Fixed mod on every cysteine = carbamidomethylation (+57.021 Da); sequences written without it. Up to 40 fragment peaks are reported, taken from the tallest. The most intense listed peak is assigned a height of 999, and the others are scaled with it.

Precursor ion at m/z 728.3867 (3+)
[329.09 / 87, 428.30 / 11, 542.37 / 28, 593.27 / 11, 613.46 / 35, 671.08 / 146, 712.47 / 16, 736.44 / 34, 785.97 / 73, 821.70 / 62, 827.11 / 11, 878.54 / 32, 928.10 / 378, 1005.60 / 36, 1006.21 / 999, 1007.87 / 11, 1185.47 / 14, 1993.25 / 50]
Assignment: ISGGPSSQITSAVSQAVANVRPG
Confidence: very likely, 90%
Modified residues: none; Formula: C91H155N29O33; Explained intensity: 89%; From protein: Aciniform spidroin 1A variant 1 (AcSp1A1, A0A8X6WHC4); Protein's organism: Trichonephila clavipes
Fragment ions:
[329.09 / 87 (y3), 428.30 / 11 (y4), 542.37 / 28 (y5), 593.27 / 11 (unassigned), 613.46 / 35 (y6), 671.08 / 146 (unassigned), 712.47 / 16 (y7), 736.44 / 34 (b16^2), 785.97 / 73 (b17^2), 821.70 / 62 (b18^2), 827.11 / 11 (unassigned), 878.54 / 32 (b19^2), 928.10 / 378 (b20^2), 1005.60 / 36 (unassigned), 1006.21 / 999 (b21^2), 1007.87 / 11 (unassigned), 1185.47 / 14 (b13), 1993.25 / 50 (b21-H2O)]

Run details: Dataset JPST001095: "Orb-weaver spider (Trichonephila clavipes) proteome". organism=Trichonephila clavipes. Recorded for this sample: material: dragline silk. The enzyme used for digestion was trypsin. Instrument for these spectra: LTQ Orbitrap. Fragments were measured at unit resolution, so match them within 0.5 m/z.